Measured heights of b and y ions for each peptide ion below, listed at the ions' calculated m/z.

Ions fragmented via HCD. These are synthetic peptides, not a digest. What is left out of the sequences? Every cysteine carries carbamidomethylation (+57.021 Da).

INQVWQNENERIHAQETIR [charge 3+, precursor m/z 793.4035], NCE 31
* 175.119|8 y1
* 228.134|13 b2
* 356.193|19 b3
* 455.261|3 b4
* 562.320|4 y9 2+
* 626.841|3 y10 2+
* 646.352|2 y5
* 683.863|6 y11 2+
* 706.339|2 b11 2+
* 717.389|6 y6
* 748.384|7 y12 2+
* 762.881|2 b12 2+
* 805.406|21 y13 2+
* 854.448|3 y7
* 869.435|31 y14 2+
* 962.475|100 y15 2+
* 1012.009|41 y16 2+
* 1076.038|16 y17 2+
* 1133.060|6 y18 2+
* 1411.671|2 b11

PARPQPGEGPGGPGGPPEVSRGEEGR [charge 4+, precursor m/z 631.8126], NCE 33
* 169.097|1 b2
* 175.119|2 y1
* 232.140|12 y2
* 275.658|4 b5 2+
* 324.185|1 b6 2+
* 325.198|8 b3
* 352.696|6 b7 2+
* 361.183|4 y3
* 372.520|1 y10 3+
* 395.694|1 y7 2+
* 404.870|5 y11 3+
* 417.217|7 b8 2+
* 422.251|1 b4
* 445.228|4 y8 2+
* 445.728|16 b9 2+
* 475.236|42 y14 3+
* 494.243|10 y15 3+
* 494.254|10 b10 2+
* 509.749|1 y9 2+
* 522.765|8 b11 2+
* 545.601|30 y17 3+
* 547.247|2 y5
* 550.310|25 b5
* 551.275|12 b12 2+
* 558.276|8 y10 2+
* 564.608|11 y18 3+
* 599.802|1 b13 2+
* 606.802|29 y11 2+
* 626.629|1 y20 3+
* 628.313|3 b14 2+
* 635.313|19 y12 2+
* 656.823|1 b15 2+
* 658.980|10 y21 3+
* 663.823|47 y13 2+
* 703.348|2 y6
* 704.384|7 b7
* 712.350|100 y14 2+
* 740.861|31 y15 2+
* 769.371|46 y16 2+
* 786.051|2 y24 3+
* 809.730|2 y25 3+
* 817.898|18 y17 2+
* 818.397|17 b18 2+
* 833.426|23 b8
* 846.408|15 y18 2+
* 890.448|30 b9
* 910.930|2 y19 2+
* 911.448|2 b20 2+
* 939.440|2 y20 2+
* 987.967|2 y21 2+
* 1044.522|5 b11
* 1101.544|12 b12

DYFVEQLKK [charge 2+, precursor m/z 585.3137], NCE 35
* 147.113|58 y1
* 275.208|31 y2
* 279.098|100 b2
* 372.734|7 y6 2+
* 388.292|19 y3
* 426.166|31 b3
* 446.269|22 y7 2+
* 516.350|14 y4
* 525.234|3 b4
* 527.800|8 y8 2+
* 645.393|64 y5
* 744.461|64 y6
* 891.530|62 y7

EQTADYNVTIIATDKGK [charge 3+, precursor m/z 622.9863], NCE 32
* 147.113|32 y1
* 204.134|15 y2
* 258.108|23 b2
* 310.174|5 y6 2+
* 332.229|31 y3
* 366.716|7 y7 2+
* 423.258|4 y8 2+
* 447.256|16 y4
* 473.782|9 y9 2+
* 545.220|4 b5
* 548.304|44 y5
* 580.338|6 y11 2+
* 619.341|95 y6
* 661.869|15 y12 2+
* 719.383|30 y13 2+
* 732.425|99 y7
* 754.901|25 y14 2+
* 805.425|29 y15 2+
* 822.326|6 b7
* 845.509|52 y8
* 921.395|4 b8
* 946.557|100 y9
* 1045.625|17 y10
* 1159.668|13 y11

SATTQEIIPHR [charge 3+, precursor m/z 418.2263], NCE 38
* 159.076|16 b2
* 175.119|44 y1
* 205.119|10 y3 2+
* 260.124|3 b3
* 312.178|13 y2
* 409.231|100 y3
* 522.315|23 y4
* 618.273|4 b6
* 635.399|17 y5
* 764.441|13 y6
* 892.500|7 y7

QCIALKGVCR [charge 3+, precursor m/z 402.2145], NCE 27
* 175.119|5 y1
* 217.613|1 y3 2+
* 246.123|5 y4 2+
* 289.096|4 b2
* 310.171|39 y5 2+
* 335.150|12 y2
* 366.713|22 y6 2+
* 402.231|86 y7 2+
* 434.218|8 y3
* 458.773|44 y8 2+
* 473.218|3 b4
* 491.239|100 y4
* 515.762|1 b9 2+
* 538.789|11 y9 2+
* 586.302|1 b5
* 619.334|30 y5
* 732.419|8 y6
* 803.456|5 y7

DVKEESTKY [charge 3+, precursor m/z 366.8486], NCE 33
* 182.081|100 y1
* 215.103|11 b2
* 310.176|86 y2
* 411.224|40 y3
* 442.722|29 y7 2+
* 472.240|34 b4
* 498.256|36 y4
* 601.283|7 b5
* 627.298|9 y5
* 756.341|15 y6

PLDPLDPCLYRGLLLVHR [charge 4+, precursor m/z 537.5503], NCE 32
* 156.593|1 y2 2+
* 175.119|11 y1
* 206.127|2 y3 2+
* 211.144|14 b2
* 262.669|3 y4 2+
* 312.178|10 y2
* 319.211|2 y5 2+
* 326.171|59 b3
* 411.246|18 y3
* 423.224|22 b4
* 482.314|1 y8 2+
* 499.622|60 y12 3+
* 524.330|17 y4
* 536.308|11 b5
* 563.846|15 y9 2+
* 608.010|11 y15 3+
* 620.388|32 y10 2+
* 637.414|4 y5
* 646.352|2 y16 3+
* 651.335|25 b6
* 699.348|4 b12 2+
* 700.403|33 y11 2+
* 748.388|3 b7
* 748.930|100 y12 2+
* 755.890|5 b13 2+
* 806.443|18 y13 2+
* 812.432|5 b14 2+
* 862.985|9 y14 2+
* 868.974|1 b15 2+
* 908.418|1 b8
* 911.511|4 y15 2+

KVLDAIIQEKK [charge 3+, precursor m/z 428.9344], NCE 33
* 147.113|27 y1
* 275.208|49 y2
* 323.200|13 y5 2+
* 341.255|14 b3
* 404.250|24 y3
* 456.282|24 b4
* 472.774|8 y8 2+
* 527.319|65 b5
* 529.316|6 y9 2+
* 532.309|53 y4
* 640.403|42 b6
* 645.393|100 y5
* 758.477|11 y6
* 829.514|8 y7
* 944.541|20 y8
* 1057.625|4 y9

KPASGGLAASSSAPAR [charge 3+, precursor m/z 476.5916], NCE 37
* 172.108|16 y3 2+
* 175.119|39 y1
* 207.627|1 y4 2+
* 226.155|5 b2
* 246.156|7 y2
* 294.659|1 y6 2+
* 297.192|10 b3
* 306.179|2 b7 2+
* 341.698|4 b8 2+
* 343.209|88 y3
* 384.224|4 b4
* 414.246|52 y4
* 420.732|1 b10 2+
* 441.246|3 b5
* 498.267|37 b6
* 501.278|100 y5
* 588.310|78 y6
* 611.351|92 b7
* 627.328|1 b15 2+
* 675.342|76 y7
* 682.388|83 b8
* 746.379|24 y8
* 753.425|24 b9
* 817.416|4 y9
* 840.457|4 b10
* 927.489|1 b11
* 1131.575|1 y13

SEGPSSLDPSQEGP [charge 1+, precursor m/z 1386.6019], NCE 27
* 458.188|2 b5
* 517.225|3 y5
* 545.220|2 b6
* 614.278|100 y6
* 658.304|4 b7
* 729.305|23 y7
* 773.331|24 b8
* 842.389|5 y8
* 929.421|4 y9
* 957.416|6 b10
* 1085.475|13 b11
* 1113.506|10 y11
* 1170.527|22 y12
* 1214.517|25 b12
* 1271.539|12 b13